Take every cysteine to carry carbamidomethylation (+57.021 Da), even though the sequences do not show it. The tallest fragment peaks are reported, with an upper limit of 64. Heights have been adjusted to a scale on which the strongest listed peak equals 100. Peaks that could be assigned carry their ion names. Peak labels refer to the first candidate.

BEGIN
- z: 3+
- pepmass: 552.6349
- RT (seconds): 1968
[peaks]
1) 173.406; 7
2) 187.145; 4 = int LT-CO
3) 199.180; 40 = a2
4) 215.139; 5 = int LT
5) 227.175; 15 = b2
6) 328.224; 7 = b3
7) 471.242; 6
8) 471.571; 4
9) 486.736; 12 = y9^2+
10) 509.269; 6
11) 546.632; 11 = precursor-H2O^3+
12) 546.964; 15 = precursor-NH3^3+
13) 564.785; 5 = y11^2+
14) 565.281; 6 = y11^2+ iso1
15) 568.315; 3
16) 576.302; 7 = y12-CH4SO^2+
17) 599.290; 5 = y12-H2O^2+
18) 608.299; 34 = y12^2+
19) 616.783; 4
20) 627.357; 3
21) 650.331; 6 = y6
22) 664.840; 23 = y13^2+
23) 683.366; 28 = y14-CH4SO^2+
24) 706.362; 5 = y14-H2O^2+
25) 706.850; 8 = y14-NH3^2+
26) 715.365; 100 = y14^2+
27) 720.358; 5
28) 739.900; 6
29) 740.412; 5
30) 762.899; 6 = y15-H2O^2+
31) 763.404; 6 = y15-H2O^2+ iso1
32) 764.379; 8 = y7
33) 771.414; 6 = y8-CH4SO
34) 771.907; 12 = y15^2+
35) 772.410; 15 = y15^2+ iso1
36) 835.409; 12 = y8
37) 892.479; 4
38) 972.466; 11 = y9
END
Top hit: LLTLSGVHANAM[Oxidation]GISR
Assignment confidence: confident
PTMs: oxidation on M12
Precursor mass error: +0.2 ppm
Share of listed intensity explained: 89%
Bonds covered: 9 of 15
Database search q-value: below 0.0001
Taxon: Ferrimicrobium acidiphilum
Stretches of unproven order: G6-V7, A11-R16

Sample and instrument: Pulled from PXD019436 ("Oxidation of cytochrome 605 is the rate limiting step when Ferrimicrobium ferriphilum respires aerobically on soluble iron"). Sample origin: Ferrimicrobium acidiphilum DSM 19497. Recorded for this sample: strain: DSM 19497; material: cells. Protease for the digest: trypsin. Fragmentation by HCD; spectra measured on Orbitrap Fusion.